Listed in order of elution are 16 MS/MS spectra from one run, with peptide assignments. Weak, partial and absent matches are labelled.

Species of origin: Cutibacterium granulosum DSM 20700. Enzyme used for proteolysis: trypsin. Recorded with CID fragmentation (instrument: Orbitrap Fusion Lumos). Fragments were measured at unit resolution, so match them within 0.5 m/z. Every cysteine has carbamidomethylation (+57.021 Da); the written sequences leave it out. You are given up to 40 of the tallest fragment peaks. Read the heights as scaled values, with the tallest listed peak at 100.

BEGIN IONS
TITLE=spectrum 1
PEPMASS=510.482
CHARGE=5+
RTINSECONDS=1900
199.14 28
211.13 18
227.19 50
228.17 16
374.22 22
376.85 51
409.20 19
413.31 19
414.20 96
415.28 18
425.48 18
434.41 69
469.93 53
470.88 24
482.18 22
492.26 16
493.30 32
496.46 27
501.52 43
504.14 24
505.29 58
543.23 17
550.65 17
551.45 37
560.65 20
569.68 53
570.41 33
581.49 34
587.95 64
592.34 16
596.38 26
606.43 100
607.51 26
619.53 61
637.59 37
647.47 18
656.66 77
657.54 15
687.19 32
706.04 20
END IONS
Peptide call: ILSADDEKIVVQVEAAN[Deamidated]SKPHKR
Est. probability: 85%
Could also be: anything else 15%
Peak identities: 199.14 is a2, 227.19 is b2, 376.85 is y6²⁺, 434.41 is y7²⁺, 469.93 is y8²⁺, 482.18 is b5-H2O, 493.30 is b9²⁺, 592.34 is b11²⁺, 619.53 is y11²⁺, 647.47 is b12-H2O²⁺ or y5-H2O, 656.66 is b12²⁺, 706.04 is b13²⁺

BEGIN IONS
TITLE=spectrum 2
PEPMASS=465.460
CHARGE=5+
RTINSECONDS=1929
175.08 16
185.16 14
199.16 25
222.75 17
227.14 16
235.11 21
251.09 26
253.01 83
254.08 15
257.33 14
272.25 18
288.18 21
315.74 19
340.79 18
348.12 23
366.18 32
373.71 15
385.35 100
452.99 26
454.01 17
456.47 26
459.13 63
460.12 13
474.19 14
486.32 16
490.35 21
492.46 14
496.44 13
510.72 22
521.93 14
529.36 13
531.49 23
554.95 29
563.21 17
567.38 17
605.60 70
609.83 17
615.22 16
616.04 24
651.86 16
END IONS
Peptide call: DHIILRPQEISN[Deamidated]HPEVIRR
Est. probability: 65%
Could also be: DHIILRPQ[Deamidated]EISNHPEVIRR 15%; DHIILRPQEISNHPEVIRR at M+1 10%
Peak identities, assuming the first: 175.08 is y1, 235.11 is b2-H2O, 253.01 is b2, 348.12 is b3-H2O, 366.18 is b3, 385.35 is y6²⁺, 554.95 is y9²⁺, 651.86 is b11²⁺

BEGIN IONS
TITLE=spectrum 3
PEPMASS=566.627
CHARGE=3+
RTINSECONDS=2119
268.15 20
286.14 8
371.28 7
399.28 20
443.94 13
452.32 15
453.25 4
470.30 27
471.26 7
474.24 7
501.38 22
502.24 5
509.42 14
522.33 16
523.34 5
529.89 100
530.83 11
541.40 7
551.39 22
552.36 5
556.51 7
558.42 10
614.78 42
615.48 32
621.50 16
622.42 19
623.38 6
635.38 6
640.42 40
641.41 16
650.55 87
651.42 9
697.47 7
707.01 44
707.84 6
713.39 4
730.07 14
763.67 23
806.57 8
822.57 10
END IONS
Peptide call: ATILAVAGN[Deamidated]GGHGCASIK
Est. probability: 85%
Could also be: anything else 15%
Peak identities: 268.15 is b3-H2O, 286.14 is b3, 399.28 is b4, 443.94 is y9²⁺, 452.32 is b5-H2O, 453.25 is b5-H2O 13C, 470.30 is b5, 471.26 is b5 13C, 501.38 is y10²⁺, 509.42 is y16³⁺, 529.89 is y11²⁺, 541.40 is a6, 551.39 is b6-H2O, 552.36 is b6-H2O 13C, 614.78 is y13²⁺, 622.42 is b7-H2O, 623.38 is b7-H2O 13C, 635.38 is y6, 640.42 is b7, 641.41 is b7 13C, 650.55 is y14²⁺, 697.47 is b8, 707.01 is y15²⁺, 763.67 is y16²⁺

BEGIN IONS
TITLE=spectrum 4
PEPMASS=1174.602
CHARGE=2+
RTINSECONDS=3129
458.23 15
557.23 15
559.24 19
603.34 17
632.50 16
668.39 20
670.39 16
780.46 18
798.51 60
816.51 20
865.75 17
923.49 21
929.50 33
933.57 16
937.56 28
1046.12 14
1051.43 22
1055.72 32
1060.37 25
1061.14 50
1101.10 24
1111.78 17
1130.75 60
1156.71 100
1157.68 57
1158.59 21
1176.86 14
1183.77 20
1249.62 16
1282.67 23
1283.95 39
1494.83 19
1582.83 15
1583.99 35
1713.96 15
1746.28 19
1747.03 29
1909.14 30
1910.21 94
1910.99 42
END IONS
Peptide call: FVTALKEEHQVGSGVYYPIPN
Est. probability: 99%
Peak identities: 603.34 is y5, 632.50 is a6, 780.46 is y14²⁺, 865.75 is y7, 1055.72 is b9, 1060.37 is b19²⁺, 1101.10 is y20²⁺, 1183.77 is b10, 1282.67 is b11, 1582.83 is b15, 1909.14 is b17

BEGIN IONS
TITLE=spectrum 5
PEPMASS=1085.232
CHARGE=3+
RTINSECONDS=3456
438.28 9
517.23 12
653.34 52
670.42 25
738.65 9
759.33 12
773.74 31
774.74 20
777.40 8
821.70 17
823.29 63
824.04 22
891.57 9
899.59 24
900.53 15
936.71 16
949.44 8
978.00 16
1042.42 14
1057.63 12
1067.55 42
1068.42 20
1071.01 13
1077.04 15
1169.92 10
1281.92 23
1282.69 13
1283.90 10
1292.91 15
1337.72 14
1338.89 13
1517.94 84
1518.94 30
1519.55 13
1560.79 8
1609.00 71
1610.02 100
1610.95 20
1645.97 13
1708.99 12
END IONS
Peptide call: unknown

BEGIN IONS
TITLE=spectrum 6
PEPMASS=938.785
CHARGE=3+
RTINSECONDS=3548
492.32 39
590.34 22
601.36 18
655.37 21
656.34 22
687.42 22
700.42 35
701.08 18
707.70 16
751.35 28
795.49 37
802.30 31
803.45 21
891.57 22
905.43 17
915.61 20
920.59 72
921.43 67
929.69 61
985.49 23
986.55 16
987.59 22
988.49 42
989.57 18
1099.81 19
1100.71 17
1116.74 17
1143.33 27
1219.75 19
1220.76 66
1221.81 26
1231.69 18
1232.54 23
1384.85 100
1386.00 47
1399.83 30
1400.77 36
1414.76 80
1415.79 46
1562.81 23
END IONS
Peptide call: LESIRPVWCSGEPADQWDGEVQVR at M+1
Est. probability: 90%
Peak identities: 687.42 is y6, 700.42 is y12²⁺, 707.70 is b12²⁺, 795.49 is b7, 802.30 is y7, 988.49 is y8, 989.57 is y8 13C, 1116.74 is y9, 1231.69 is y10, 1399.83 is y12, 1414.76 is b12, 1415.79 is b12 13C

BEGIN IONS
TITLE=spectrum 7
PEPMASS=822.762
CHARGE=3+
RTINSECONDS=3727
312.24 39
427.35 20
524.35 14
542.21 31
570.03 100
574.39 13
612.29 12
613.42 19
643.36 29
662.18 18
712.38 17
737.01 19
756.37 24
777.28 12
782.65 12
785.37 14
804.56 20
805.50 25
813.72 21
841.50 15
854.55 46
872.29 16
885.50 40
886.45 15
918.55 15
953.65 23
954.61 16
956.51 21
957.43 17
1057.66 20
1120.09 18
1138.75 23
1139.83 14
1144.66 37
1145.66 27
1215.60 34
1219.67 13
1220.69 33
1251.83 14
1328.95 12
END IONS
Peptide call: RGGSAIAVAAVNAIASTAELTN[Deamidated]DHR
Est. probability: 75%
Could also be: RGGSAIAVAAVNAIASTAELTNDHR[Deamidated] 15%
Same sequence; the site is what is uncertain.
Peak identities, assuming the first: 312.24 is y2, 427.35 is y3, 524.35 is b6-H2O or y4-H2O, 542.21 is y4, 570.03 is b13²⁺, 613.42 is b7, 643.36 is y5, 662.18 is b15²⁺, 712.38 is b8, 756.37 is y6, 782.65 is b18-H2O²⁺, 854.55 is b10, 885.50 is y7, 886.45 is y7 13C, 918.55 is y18-H2O²⁺, 953.65 is b11, 954.61 is b11 13C, 956.51 is y8, 1057.66 is y9, 1138.75 is b13, 1139.83 is b13 13C, 1144.66 is y10, 1145.66 is y10 13C, 1215.60 is y11, 1251.83 is b14

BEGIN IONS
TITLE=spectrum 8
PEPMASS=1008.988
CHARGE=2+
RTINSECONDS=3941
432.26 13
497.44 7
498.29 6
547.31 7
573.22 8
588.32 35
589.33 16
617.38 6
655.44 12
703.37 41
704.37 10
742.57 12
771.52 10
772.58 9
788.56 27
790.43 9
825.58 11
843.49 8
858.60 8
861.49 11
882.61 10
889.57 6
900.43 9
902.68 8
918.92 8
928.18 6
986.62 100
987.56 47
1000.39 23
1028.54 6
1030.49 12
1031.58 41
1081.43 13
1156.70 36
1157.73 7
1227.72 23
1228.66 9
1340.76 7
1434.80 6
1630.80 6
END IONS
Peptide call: NIVDVMVEQLGDDRPCR at M+1
Est. probability: 90%
Peak identities: 432.26 is y3, 588.32 is y4, 589.33 is y4 13C, 655.44 is b6-NH3, 703.37 is y5, 704.37 is y5 13C, 771.52 is b7, 882.61 is b8-H2O, 900.43 is b8, 1028.54 is b9

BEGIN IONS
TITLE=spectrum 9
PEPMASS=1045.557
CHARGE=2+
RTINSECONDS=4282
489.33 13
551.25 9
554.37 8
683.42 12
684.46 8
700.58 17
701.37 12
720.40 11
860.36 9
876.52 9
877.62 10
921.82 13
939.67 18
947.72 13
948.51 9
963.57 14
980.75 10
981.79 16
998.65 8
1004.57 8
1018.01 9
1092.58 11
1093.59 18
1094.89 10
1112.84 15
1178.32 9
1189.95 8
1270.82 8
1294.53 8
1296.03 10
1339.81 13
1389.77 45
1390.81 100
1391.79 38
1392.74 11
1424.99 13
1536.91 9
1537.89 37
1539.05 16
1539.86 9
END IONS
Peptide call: IVLN[Deamidated]IFPSIDTGVCAQSVR
Est. probability: 85%
Could also be: anything else 15%
Peak identities: 489.33 is y4, 554.37 is b5, 683.42 is b6-H2O, 720.40 is y6, 876.52 is y8, 939.67 is y17²⁺, 998.65 is b9, 1092.58 is y10, 1389.77 is y13, 1536.91 is y14

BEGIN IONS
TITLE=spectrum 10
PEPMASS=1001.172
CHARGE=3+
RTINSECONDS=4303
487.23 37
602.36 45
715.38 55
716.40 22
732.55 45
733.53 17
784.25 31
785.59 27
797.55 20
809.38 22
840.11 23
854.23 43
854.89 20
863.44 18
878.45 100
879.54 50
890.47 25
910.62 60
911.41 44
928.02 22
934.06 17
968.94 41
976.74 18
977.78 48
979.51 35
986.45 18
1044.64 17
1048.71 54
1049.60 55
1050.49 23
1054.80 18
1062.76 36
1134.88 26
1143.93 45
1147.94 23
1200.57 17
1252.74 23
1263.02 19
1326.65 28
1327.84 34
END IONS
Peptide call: SGRPAALTAQ[Deamidated]DAADQLGTEVAVYLDGGPTR
Est. probability: 50%
Could also be: SGRPAALTAQDAADQ[Deamidated]LGTEVAVYLDGGPTR 20%; anything else 30%
Same sequence; the site is what is uncertain.
Peak identities, assuming the first: 487.23 is y5, 602.36 is y6, 715.38 is y7, 716.40 is y7 13C, 784.25 is b16²⁺, 854.89 is b18-NH3²⁺ or b18-H2O²⁺, 863.44 is b18²⁺, 878.45 is y8, 879.54 is y8 13C, 928.02 is b19²⁺, 977.78 is b20²⁺, 1048.71 is y10, 1062.76 is b22²⁺, 1143.93 is b23²⁺, 1200.57 is b24²⁺, 1326.65 is b14

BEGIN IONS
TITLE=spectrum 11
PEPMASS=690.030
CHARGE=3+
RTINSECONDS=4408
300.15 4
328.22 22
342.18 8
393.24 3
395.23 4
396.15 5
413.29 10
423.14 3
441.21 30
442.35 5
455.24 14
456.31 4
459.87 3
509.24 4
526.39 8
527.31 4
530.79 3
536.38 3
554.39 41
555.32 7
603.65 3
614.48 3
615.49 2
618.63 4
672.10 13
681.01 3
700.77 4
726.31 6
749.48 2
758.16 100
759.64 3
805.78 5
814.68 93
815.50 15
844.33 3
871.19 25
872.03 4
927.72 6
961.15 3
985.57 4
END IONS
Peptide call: VDILLN[Deamidated]GDPVDAFSSIVHR
Est. probability: 75%
Could also be: anything else 25%
Peak identities: 300.15 is a3, 328.22 is b3, 393.24 is y3-H2O, 413.29 is a4, 441.21 is b4, 442.35 is b4 13C, 536.38 is b5-H2O, 554.39 is b5, 555.32 is b5 13C, 614.48 is y11²⁺, 672.10 is y12²⁺, 726.31 is b7, 758.16 is y14²⁺, 814.68 is y15²⁺, 871.19 is y16²⁺, 927.72 is y17²⁺

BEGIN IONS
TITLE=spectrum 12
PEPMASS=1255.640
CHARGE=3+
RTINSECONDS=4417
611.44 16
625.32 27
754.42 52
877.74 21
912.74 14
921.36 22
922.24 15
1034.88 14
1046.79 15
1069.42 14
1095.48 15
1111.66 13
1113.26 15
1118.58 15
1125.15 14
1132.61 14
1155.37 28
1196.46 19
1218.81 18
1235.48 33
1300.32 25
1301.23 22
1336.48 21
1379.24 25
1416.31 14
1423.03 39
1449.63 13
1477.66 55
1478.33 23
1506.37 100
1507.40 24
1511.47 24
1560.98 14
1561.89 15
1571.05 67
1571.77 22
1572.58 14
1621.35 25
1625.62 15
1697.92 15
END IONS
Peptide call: AGAIAAAVEGPVSAMCPASVLQFHQQ[Deamidated]AVVIVDEAAASK
Est. probability: 40%
Could also be: AGAIAAAVEGPVSAMCPASVLQFHQ[Deamidated]QAVVIVDEAAASK 20%; AGAIAAAVEGPVSAMCPASVLQ[Deamidated]FHQQAVVIVDEAAASK 20%; anything else 20%
Same sequence; the site is what is uncertain.
Peak identities, assuming the first: 625.32 is b8, 754.42 is b9, 921.36 is y17²⁺, 1155.37 is y22²⁺, 1235.48 is y23²⁺, 1336.48 is y25²⁺, 1423.03 is b29-H2O²⁺ or b29-NH3²⁺, 1477.66 is y28²⁺, 1506.37 is y29²⁺, 1561.89 is y30-H2O²⁺, 1571.05 is y30²⁺

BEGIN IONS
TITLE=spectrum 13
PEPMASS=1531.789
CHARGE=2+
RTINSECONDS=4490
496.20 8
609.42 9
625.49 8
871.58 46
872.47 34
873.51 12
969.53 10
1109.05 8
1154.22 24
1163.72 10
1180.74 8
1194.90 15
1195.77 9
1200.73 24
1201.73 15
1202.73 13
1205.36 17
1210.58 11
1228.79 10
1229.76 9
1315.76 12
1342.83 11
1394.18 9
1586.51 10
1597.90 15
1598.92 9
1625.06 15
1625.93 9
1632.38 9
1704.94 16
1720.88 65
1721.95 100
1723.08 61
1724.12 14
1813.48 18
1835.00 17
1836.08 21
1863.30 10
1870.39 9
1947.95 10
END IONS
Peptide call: AIESIELPVYLLPGN[Deamidated]HDSLEPGNIWER
Est. probability: 85%
Could also be: anything else 15%
Peak identities: 625.49 is b6-H2O, 871.58 is y7, 1154.22 is y20²⁺, 1200.73 is y10, 1201.73 is y10 13C, 1228.79 is b11, 1229.76 is b11 13C, 1315.76 is y11, 1704.94 is y15-NH3, 1721.95 is y15, 1723.08 is y15 13C, 1835.00 is y16, 1836.08 is y16 13C, 1947.95 is y17

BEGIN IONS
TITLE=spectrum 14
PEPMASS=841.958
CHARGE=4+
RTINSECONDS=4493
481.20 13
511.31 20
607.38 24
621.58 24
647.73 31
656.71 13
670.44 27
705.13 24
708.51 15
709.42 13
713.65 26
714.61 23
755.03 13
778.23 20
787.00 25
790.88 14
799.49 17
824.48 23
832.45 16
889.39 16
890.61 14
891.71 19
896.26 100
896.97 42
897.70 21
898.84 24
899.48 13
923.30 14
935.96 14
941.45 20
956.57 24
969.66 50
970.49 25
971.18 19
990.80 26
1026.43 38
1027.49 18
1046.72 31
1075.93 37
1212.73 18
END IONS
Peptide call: VGATGLATIDRDAAIFPISVAAELAGMHPQTLR at M+2
Est. probability: 90%
Peak identities: 481.20 is b6-H2O, 621.58 is b13²⁺, 713.65 is b15²⁺, 787.00 is b16²⁺, 790.88 is y15²⁺, 896.26 is y17²⁺, 899.48 is b10, 935.96 is b19²⁺, 969.66 is y18²⁺, 1026.43 is y19²⁺, 1212.73 is b25²⁺

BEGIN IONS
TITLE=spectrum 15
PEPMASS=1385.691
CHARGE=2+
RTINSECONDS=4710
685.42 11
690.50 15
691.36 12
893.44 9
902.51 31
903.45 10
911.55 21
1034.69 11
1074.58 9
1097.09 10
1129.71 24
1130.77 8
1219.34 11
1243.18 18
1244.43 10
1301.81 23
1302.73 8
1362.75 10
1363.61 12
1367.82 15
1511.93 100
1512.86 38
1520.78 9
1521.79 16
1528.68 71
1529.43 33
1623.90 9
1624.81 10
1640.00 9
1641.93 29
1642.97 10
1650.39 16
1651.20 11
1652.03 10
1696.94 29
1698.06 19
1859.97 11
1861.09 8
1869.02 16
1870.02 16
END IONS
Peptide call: FADLMLGYYGKPIGDLNPDIVEMAK
Est. probability: 99%
Peak identities: 690.50 is y6, 893.44 is b8-H2O, 902.51 is y8, 903.45 is y8 13C, 911.55 is b8, 1074.58 is b9, 1097.09 is y20²⁺, 1129.71 is y10, 1130.77 is y10 13C, 1219.34 is y22²⁺, 1301.81 is y12, 1302.73 is y12 13C, 1511.93 is y14, 1512.86 is y14 13C, 1623.90 is b15-H2O, 1624.81 is b15-H2O 13C, 1640.00 is y15, 1641.93 is b15, 1642.97 is b15 13C, 1696.94 is y16, 1698.06 is y16 13C, 1859.97 is y17, 1861.09 is y17 13C, 1869.02 is b17, 1870.02 is b17 13C

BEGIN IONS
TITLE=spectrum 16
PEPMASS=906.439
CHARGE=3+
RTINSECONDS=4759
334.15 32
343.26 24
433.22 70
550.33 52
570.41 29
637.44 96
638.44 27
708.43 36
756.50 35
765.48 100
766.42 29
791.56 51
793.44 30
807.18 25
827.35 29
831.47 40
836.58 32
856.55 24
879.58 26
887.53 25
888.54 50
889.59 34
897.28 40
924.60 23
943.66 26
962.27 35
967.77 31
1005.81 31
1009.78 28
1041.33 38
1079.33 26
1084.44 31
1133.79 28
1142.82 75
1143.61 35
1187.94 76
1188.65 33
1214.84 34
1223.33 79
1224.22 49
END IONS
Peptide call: WFVPGLMSGELGFGGEESAGASFLDR at M+1
Est. probability: 90%
Peak identities: 334.15 is b2, 433.22 is b3, 550.33 is y4, 637.44 is y5, 638.44 is y5 13C, 708.43 is y6, 765.48 is y7, 766.42 is y7 13C, 807.18 is y16²⁺, 831.47 is b7, 836.58 is y8, 888.54 is b17-H2O²⁺, 897.28 is b17²⁺, 943.66 is y19²⁺, 1084.44 is b22²⁺, 1133.79 is y23-H2O²⁺, 1142.82 is y23²⁺